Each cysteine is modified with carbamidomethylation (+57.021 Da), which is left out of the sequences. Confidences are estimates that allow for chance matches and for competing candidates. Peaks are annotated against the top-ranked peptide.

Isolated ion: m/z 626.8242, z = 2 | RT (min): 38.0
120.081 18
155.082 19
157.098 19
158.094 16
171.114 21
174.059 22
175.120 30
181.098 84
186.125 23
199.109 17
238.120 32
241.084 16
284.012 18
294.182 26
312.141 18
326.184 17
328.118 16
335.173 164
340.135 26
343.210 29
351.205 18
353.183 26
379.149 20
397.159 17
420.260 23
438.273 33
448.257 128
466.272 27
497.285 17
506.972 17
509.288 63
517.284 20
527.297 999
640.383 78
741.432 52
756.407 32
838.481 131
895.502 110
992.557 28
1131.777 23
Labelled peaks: 155.082 int PG; 158.094 y1-17; 171.114 int PT-28; 174.059 b1; 175.120 y1; 181.098 int PT-18; 199.109 int PT; 326.184 y3-17; 340.135 b3-18; 343.210 y3; 353.183 int PGPT; 397.159 b4-18; 448.257 y9(2+); 466.272 int PGPTI; 509.288 y5-18; 527.297 y5; 640.383 y6; 741.432 y7; 838.481 y8; 895.502 y9; 992.557 y10
Peptide: [Acetyl]-MSPGPTIPSPAR (0.99)
Chemical formula: C54H89N15O17S
Source protein: ATP synthase mitochondrial F1 complex assembly factor 2 (ATPAF2, Q8N5M1)
Residues: 27-38
Residues whose order the peaks leave open: P8-S9, P10-A11

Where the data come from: Species of origin: Homo sapiens. These are HCD spectra.